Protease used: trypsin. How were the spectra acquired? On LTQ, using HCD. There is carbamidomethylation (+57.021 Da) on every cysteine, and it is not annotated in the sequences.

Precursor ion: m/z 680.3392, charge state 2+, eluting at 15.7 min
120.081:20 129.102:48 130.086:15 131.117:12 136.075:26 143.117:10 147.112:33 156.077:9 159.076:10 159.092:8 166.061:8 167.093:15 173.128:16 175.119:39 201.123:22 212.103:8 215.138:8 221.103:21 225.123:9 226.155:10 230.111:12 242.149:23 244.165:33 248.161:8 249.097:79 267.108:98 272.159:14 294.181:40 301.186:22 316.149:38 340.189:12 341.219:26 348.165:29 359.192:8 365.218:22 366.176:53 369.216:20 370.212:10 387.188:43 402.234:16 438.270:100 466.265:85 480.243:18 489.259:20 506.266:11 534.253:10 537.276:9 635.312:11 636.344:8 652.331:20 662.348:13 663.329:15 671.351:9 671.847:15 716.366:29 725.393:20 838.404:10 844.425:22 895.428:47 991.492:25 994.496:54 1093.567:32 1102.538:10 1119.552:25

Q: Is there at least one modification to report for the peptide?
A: No, there is none to report.

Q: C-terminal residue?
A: It is lysine (K).

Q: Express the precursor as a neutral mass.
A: A neutral mass of 1358.664 Da follows from (m/z − 1.00728) × 2.

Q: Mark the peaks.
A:
y1-H2O 129.102
y1-NH3 130.086
imm. Y 136.075
y1 147.112
imm. W 159.092
y2-H2O 226.155
y2 244.165
b2-H2O 249.097
b2 267.108
y3 301.186
b3-H2O 348.165
b3 366.176
y4 402.234
y6 652.331
y7 838.404
y8 895.428
y9 994.496
y10 1093.567

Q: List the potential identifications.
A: EHVVGWYSTGPK [99%]